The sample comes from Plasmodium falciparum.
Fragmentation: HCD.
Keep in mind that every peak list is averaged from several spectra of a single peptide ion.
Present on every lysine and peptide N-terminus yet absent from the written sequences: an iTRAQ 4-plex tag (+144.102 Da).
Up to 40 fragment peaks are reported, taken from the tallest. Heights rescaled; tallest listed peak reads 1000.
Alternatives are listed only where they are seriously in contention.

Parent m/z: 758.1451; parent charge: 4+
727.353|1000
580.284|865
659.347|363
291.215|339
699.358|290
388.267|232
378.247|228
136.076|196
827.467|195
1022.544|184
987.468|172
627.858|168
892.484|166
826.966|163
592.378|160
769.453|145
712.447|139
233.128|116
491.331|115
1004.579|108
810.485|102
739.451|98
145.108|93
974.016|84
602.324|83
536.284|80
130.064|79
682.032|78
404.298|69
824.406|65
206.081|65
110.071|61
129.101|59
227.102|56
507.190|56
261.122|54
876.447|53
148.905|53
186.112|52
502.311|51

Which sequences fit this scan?
YTGNFPYPYMNGLLHIGHAFTLSK
Match confidence: firm

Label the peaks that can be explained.
immonium H 110.071, immonium Y 136.076, cleaved tag 145.108, internal PY-CO 233.128, internal PY 261.122, y1 291.215, y2 378.247, y3 491.331, b4 580.284, y4 592.378, y10^2 627.858, a5 699.358, b5 727.353, y5 739.451, y13^2 769.453, y6 810.485, b6 824.406, b7 987.468

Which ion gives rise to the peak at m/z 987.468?
What appears at m/z 987.468 is b7, namely the first 7 residues (YTGNFPY), charge 1+.